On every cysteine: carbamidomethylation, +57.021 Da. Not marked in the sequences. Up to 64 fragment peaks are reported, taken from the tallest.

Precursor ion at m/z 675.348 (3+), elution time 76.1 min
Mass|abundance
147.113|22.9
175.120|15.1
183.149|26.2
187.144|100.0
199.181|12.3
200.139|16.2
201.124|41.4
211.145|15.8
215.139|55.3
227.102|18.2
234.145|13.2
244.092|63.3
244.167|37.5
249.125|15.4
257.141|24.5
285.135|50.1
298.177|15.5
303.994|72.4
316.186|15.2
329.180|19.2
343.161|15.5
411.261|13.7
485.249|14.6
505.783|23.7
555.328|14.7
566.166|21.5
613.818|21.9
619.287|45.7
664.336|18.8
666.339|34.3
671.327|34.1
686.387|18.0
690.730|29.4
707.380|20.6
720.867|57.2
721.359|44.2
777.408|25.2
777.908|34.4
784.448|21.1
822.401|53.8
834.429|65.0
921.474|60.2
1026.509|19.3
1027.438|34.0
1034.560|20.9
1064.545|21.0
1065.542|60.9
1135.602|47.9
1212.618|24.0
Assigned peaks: 147.113 y1 | 234.145 y2 | 244.092 b3 | 343.161 int(DLN) | 485.249 y8 2+ | 613.818 y11 2+ | 671.327 y12 2+ | 720.867 y13 2+ | 777.408 y14 2+ | 777.908 y14 2+ M+1 | 834.429 y15 2+ | 1026.509 y9
Top hit: GADLNLVDSLGHNALHYSK
Estimated confidence: almost certain
Modifications: none | Chemical formula: C88H138N26O29 | Intensity explained: 25% | Bonds covered: 10 of 18 | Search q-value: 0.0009 | Source protein: Retinoic acid induced 14 (RAI14, F1N0H4) | Location: 252-270 | Protein's organism: Bos taurus | Order not shown by the fragments: G1-D3, S9-L10, H12-Y17
Further peaks fit a co-eluting peptide: TLTIVDTGIGMTK [z=2] - 215.139 b2 | 316.186 b3 | 707.380 y7 | 822.401 y8 | 921.474 y9 | 1034.560 y10 | 1135.602 y11

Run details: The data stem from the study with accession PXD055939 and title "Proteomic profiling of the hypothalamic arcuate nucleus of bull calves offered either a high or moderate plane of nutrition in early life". Organism of origin: Bos taurus. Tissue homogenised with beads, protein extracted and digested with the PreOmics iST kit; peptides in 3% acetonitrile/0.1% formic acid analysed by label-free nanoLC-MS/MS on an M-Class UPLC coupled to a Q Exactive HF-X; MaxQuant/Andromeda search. Recorded for this sample: material: hypothalamic arcuate nucleus. Proteins were cut into peptides with trypsin. Fragmentation type: HCD.